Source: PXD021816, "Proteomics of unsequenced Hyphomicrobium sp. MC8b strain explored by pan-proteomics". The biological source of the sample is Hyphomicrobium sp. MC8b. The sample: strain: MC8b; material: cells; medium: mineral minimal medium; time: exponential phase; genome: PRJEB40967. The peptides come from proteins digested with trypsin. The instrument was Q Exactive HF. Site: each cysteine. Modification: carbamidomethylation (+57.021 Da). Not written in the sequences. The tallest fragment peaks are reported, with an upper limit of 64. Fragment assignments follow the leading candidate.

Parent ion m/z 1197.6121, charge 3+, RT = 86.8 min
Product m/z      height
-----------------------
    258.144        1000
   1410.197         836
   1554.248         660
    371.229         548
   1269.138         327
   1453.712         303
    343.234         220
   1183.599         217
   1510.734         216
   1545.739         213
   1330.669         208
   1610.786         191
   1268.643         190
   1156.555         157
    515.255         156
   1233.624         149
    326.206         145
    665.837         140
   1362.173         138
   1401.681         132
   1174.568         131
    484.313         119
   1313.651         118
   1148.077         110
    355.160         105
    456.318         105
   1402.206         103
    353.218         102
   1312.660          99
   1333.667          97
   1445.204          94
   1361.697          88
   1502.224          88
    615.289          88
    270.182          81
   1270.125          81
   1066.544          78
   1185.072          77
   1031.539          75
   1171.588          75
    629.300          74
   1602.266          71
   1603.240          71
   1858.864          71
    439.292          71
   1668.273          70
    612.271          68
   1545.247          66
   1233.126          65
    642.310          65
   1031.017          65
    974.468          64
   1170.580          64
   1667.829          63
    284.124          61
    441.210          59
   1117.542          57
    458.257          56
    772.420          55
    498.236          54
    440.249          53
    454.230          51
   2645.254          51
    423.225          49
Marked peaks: 258.144 b3+, 270.182 internal-GVL, 284.124 internal-PGE, 343.234 a4+, 353.218 b4-H2O+, 355.160 internal-PGEA, 371.229 b4+, 454.230 internal-PGEAV, 456.318 a5+, 484.313 b5+, 498.236 y4-NH3+, 515.255 y4+, 612.271 y5-NH3+, 629.300 y5+, 665.837 y11++, 772.420 b8+, 974.468 y16++, 1031.017 y17++, 1066.544 y18++, 1117.542 y9+, 1148.077 y19++, 1156.555 y10-H2O+, 1174.568 y10+, 1183.599 y20++, 1233.126 y21++, 1233.624 y21++ 13C, 1268.643 y22++, 1269.138 y22++ 13C, 1312.660 y11-H2O+, 1313.651 y11-NH3+, 1330.669 y11+, 1401.681 y25-NH3++, 1410.197 y25++, 1445.204 y26-NH3++, 1453.712 y26++, 1502.224 y27-NH3++, 1510.734 y27++, 1545.247 y28-H2O++, 1545.739 y28-NH3++, 1554.248 y28++, 1602.266 y29-NH3++, 1610.786 y29++
Peptide call: TGVLISNSPGEAVAYAIFNLQDRGPFMINPQDR
Est. probability: 99%
Modifications: none | Molecular formula: C159H248N44O49S | Intensity explained: 82% | Backbone bonds with an ion: 18 of 32 | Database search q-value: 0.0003 | Order not fixed by the main ion series: T1-V3, P9-E11, F18-D22, P25-I28, P30-R33